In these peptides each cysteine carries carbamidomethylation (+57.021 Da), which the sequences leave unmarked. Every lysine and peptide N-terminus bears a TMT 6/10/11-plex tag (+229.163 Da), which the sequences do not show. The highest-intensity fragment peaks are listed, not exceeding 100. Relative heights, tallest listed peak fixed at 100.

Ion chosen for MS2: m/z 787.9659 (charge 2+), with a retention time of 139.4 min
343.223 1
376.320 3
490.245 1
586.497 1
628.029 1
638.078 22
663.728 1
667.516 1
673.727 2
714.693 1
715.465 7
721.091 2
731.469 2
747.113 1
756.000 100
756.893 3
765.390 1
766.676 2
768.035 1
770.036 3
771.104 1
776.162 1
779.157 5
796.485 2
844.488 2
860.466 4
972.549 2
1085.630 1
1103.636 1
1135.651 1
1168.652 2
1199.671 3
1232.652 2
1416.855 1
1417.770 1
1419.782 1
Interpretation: LM[Oxidation]LQEPLEK
Estimated confidence: 90%
Alternatives: n/a
Modifications: oxidation on M2 | Monoisotopic mass: 1573.9155 Da | Precursor error: +1.1 ppm | Bonds covered: 5 of 8 | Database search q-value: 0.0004 | Protein match: Cytochrome c oxidase assembly protein COX19 (COX19, Q49B96) | Taxon: Homo sapiens | Precursor neutral mass: 1573.917 Da | Order taken from the database: P6-K9
Matched peaks:
y5+	844.49
b5+	860.47
y6+	972.55
y7+	1085.63
b8-CH4SO+	1135.65
y8-CH4SO+	1168.65
y8+	1232.65

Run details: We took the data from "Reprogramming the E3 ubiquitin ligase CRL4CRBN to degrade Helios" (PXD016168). The analysed material came from Homo sapiens. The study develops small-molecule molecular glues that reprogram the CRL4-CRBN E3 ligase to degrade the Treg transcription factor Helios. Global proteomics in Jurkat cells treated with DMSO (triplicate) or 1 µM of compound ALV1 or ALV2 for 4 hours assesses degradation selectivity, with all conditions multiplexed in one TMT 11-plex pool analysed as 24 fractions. The sample: run type: fraction series; strain: Jurkat; material: cells; health: T-cell acute lymphoblastic leukemia cell line; time: 4 hours; tmt channels: vehicle (DMSO) x3, ALV1 1 µM, ALV2 1 µM; fraction: 7. Digestion enzyme: trypsin. Run on Orbitrap Fusion Lumos, fragmented with CID.